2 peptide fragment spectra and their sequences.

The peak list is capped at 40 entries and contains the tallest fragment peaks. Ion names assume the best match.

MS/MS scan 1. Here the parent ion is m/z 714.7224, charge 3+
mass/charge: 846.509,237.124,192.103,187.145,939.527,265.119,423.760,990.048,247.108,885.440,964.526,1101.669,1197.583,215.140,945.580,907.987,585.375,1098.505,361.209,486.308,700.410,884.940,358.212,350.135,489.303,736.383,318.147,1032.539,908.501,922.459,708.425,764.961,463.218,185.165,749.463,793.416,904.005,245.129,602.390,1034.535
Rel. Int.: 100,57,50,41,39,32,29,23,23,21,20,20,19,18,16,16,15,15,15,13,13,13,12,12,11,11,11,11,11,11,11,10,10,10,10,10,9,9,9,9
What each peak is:
237.124 a2
245.129 internal PF
247.108 b2-H2O
265.119 b2
318.147 b3-H2O
350.135 internal ADY
358.212 internal PFL
361.209 y3
423.760 y7^2
463.218 internal ADYL
486.308 internal PFLK
489.303 y4
585.375 internal PFLKV
602.390 y5
700.410 internal PFLKVD
708.425 y13^2
749.463 y6
764.961 y14^2
846.509 y7
904.005 y16^2
939.527 y17^2
945.580 y8
990.048 y18^2
1098.505 b10
1101.669 y10
1197.583 b11
Best candidate: YTADYLADKGVVPFLKVDK
Confidence: 99%
Modified residues: none

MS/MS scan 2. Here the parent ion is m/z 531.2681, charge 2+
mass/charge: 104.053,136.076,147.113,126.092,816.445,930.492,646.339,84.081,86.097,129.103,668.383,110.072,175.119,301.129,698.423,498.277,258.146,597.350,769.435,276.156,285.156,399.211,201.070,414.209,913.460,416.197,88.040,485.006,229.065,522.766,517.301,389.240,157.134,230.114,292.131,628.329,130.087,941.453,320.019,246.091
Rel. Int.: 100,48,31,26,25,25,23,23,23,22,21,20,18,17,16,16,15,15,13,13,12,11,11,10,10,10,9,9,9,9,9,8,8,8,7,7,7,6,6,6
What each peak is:
84.081 imm K-NH3
86.097 imm L/I
104.053 imm M
126.092 imm K(ac)-NH3
129.103 y1-H2O
130.087 y1-NH3
147.113 y1
229.065 b2-NH3
246.091 b2
258.146 y2-H2O
276.156 y2
285.156 internal NK(+42.01)
389.240 y3
416.197 b3
517.301 y4
628.329 y5-H2O
646.339 y5
816.445 y6
913.460 y7-NH3
930.492 y7
Best candidate: MNK(+42.01)EQLEK
Confidence: 99%
Modified residues: acetylation on K3
Further peaks fit a co-eluting peptide: AGYTAVVSHR [z=2] - y1 175.119, b3 292.131, y3 399.211, y4 498.277, y5 597.350, y6 668.383, y7 769.435

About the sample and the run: Species of origin: Staphylococcus aureus. Sample conditions: material: cytoplasmic proteins; method: label-free nanoLC-MS/MS. Proteins were cut into peptides with trypsin.